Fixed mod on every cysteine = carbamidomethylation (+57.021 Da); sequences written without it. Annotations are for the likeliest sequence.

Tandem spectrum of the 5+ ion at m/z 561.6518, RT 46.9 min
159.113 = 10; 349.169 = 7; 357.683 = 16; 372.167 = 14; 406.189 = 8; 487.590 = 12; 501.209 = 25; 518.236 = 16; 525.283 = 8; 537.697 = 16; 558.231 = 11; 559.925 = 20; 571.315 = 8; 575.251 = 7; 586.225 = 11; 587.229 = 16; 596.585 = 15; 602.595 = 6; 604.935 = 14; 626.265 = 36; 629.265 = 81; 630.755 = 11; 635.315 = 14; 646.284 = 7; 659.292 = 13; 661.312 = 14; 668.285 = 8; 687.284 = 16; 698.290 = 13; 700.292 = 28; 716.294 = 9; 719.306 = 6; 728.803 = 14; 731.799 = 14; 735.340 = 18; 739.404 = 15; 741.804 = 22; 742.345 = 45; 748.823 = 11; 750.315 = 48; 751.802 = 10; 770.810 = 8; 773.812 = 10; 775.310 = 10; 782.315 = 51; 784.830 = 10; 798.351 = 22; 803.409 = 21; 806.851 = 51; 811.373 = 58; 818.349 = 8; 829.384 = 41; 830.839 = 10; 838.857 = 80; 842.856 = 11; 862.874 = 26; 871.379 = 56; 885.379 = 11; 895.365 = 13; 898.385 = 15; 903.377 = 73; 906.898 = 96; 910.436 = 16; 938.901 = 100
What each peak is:
b3: 372.167
b7-H2O^2: 406.189
b4: 501.209
internal YHEQ: 558.231
y5-CH4SO: 571.315
b5: 629.265
y5: 635.315
y12^2: 731.799
b6: 742.345
y13-CH4SO^2: 750.315
y13^2: 782.315
y7: 803.409
b7-H2O: 811.373
b7: 829.384
y14^2: 838.857
y15-CH4SO^2: 871.379
y15^2: 903.377
y16-CH4SO^2: 906.898
b8-H2O: 910.436
y16^2: 938.901
Possible sequences:
1) AYHEQLSVAEITNACFEPANQM(ox)VK, carrying a calcium ion in place of two protons (+37.947 Da) at an undetermined site, 0.90

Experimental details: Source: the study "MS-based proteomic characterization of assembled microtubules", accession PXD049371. Organism: Bos taurus. Sample conditions: material: purified brain tubulin; treatment: none (purified tubulin). The protease used was trypsin. These spectra were measured on Q Exactive HF.